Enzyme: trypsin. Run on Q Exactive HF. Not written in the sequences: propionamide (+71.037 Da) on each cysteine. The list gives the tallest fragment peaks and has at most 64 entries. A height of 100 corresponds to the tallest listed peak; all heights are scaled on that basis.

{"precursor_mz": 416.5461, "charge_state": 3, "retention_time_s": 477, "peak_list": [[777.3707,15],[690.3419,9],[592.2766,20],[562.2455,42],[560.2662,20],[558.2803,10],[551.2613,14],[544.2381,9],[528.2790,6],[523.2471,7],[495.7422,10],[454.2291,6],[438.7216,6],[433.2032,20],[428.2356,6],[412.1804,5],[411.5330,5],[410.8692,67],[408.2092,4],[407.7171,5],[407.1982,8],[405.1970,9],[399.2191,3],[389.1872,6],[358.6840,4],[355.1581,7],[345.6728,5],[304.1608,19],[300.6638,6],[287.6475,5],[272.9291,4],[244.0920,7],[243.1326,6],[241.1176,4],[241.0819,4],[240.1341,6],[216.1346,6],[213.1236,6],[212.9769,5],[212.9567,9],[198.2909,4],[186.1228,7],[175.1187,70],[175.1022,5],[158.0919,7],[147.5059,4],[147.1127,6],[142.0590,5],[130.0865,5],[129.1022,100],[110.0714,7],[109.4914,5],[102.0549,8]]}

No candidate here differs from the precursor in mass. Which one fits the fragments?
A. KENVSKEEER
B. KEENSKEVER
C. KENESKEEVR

Best fit: A
Count the b and y ions that match: 13 for A, 5 for B and 5 for C.

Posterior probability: 0.99
Peaks accounted for: 175.1187 -> y1+, 304.1608 -> y2+, 433.2032 -> y3+, 562.2455 -> y4+, 690.3419 -> y5+, 345.6728 -> y5++, 777.3707 -> y6+, 389.1872 -> y6++, 438.7216 -> y7++, 495.7422 -> y8++, 560.2662 -> y9++, 558.2803 -> b5+, 408.2092 -> b7++, 158.0919 -> y1-NH3+, 544.2381 -> y4-H2O+, 551.2613 -> y9-H2O++, 240.1341 -> b2-H2O+, 241.1176 -> b2-NH3+, 355.1581 -> b3-NH3+, 454.2291 -> b4-NH3+, 410.8692 -> parent-NH3+++, 216.1346 -> internal SK, 244.0920 -> internal EN, 102.0549 -> imm. E